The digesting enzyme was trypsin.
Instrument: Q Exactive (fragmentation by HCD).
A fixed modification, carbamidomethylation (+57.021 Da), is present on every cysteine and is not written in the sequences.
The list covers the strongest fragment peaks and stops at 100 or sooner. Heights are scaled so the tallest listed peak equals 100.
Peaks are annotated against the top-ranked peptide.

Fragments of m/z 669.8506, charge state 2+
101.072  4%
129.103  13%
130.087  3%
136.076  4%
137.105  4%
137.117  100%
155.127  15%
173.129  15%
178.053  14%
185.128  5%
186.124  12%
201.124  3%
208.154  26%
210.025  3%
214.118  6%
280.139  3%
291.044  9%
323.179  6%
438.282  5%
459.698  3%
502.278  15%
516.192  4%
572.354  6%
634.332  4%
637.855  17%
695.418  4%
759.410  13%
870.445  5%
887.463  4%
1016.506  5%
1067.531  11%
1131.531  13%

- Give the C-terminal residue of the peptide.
  K = lysine.

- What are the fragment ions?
  155.127 [y1+ +K[+8.0142]] | 502.278 [y4+ +SM[+15.9949]L] | 759.410 [y7+ +SAV] | 887.463 [y8+ +Q] | 1016.506 [y9+ +E] | 1131.531 [y10+ +D] | 634.332 [y11++ +K[+8.0142]] | 208.154 [b2+ +AK[+8.0142]] | 323.179 [b3+ +D] | 137.117 [y1-H2O+] | 695.418 [y7-CH4SO+] | 870.445 [y8-NH3+] | 101.072 [Q immonium]

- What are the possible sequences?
  - AK[+8.0142]DEQSAVSM[+15.9949]LK[+8.0142], probability 99%

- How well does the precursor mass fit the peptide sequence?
  Calculated m/z: 669.8489; error: +2.6 ppm.

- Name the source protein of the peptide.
  Spectrin beta chain, non-erythrocytic 1 (SPTBN1, Q01082, Homo sapiens), residues 1621 to 1632.

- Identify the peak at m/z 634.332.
  m/z: 634.332 | Ion: y11++ | Description: the last 11 residues (KDEQSAVSMLK), charge 2+